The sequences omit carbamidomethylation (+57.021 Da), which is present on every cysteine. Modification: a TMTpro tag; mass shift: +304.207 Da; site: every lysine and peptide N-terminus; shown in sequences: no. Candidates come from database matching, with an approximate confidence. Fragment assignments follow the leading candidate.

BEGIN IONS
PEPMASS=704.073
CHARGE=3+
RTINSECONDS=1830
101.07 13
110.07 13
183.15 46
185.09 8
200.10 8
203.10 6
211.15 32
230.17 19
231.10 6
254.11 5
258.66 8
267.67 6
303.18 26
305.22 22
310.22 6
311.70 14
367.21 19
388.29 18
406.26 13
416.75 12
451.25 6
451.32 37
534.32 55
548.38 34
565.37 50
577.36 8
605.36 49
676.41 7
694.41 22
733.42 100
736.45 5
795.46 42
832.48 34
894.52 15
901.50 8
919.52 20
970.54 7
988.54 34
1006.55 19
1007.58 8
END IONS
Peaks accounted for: 733.42 b4; 534.32 b2; 565.37 y2; 605.36 b3; 183.15 internal PI-CO; 795.46 y4; 451.32 y1; 988.54 b7-H2O; 832.48 b5; 211.15 internal PI; 305.22 intact tag; 694.41 y3; 919.52 b6; 1006.55 b7; 894.52 y5; 101.07 immonium Q; 406.26 b1; 901.50 b6-H2O; 185.09 internal SP; 200.10 internal QA; 577.36 a3; 203.10 internal TE-CO; 231.10 internal TE
Best hit: TQAQVSSPIVTENK
Chance of being right: 0.99
Formula: C79[13C]14H158N20[15N]4O30
Calculated mass: 2109.1927 Da
Cleavages seen: 12 of 13
Protein match: Rho GTPase-activating protein 32 (Arhgap32, Q811P8)
Protein's organism: Mus musculus
Order taken from the database: P8-I9

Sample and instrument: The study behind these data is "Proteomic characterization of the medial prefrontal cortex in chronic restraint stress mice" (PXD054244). Source organism: Mus musculus. Conditions of this sample: material: medial prefrontal cortex. Digest: trypsin. Which instrument? Orbitrap Fusion Lumos.